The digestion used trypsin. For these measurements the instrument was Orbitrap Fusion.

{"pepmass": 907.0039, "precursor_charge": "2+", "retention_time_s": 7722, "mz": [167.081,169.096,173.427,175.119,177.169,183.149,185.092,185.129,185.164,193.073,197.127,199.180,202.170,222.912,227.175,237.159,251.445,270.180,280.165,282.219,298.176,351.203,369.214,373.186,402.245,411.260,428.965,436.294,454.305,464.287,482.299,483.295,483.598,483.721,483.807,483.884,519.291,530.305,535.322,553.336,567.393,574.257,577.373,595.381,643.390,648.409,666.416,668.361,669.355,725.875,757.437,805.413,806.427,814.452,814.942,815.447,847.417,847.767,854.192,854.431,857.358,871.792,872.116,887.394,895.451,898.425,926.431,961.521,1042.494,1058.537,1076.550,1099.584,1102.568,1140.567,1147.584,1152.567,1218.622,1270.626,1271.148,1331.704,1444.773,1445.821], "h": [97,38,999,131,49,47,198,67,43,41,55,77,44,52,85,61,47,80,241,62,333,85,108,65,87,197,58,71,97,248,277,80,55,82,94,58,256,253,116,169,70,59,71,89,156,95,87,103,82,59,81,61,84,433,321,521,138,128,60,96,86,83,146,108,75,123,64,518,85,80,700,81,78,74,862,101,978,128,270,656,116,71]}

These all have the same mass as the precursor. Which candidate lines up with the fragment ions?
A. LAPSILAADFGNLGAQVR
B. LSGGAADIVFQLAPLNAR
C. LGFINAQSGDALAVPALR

LAPSILAADFGNLGAQVR (A). Counting the matched b and y ions gives 18 for A, 1 for B and 1 for C.

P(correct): 0.99
Ions assigned: [(1218.622, "y12"), (1147.584, "y11"), (1076.550, "y10"), (1331.704, "y13"), (815.447, "y16++ iso1"), (961.521, "y9"), (814.452, "y8"), (298.176, "PSI internal"), (814.942, "y16++"), (482.299, "b5"), (530.305, "y5"), (464.287, "b5-H2O"), (280.165, "PSI-H2O internal"), (185.092, "PS internal"), (411.260, "PSIL internal"), (553.336, "PSILAA internal"), (643.390, "y6"), (175.119, "y1"), (1444.773, "y14"), (369.214, "b4"), (454.305, "a5"), (167.081, "PS-H2O internal"), (648.409, "b7-H2O"), (595.381, "b6"), (666.416, "b7"), (402.245, "y3"), (351.203, "b4-H2O"), (227.175, "IL internal"), (806.427, "y16-NH3++"), (757.437, "y7"), (1058.537, "y10-H2O"), (199.180, "IL-CO internal"), (577.373, "b6-H2O"), (185.129, "b2"), (169.096, "AP internal")]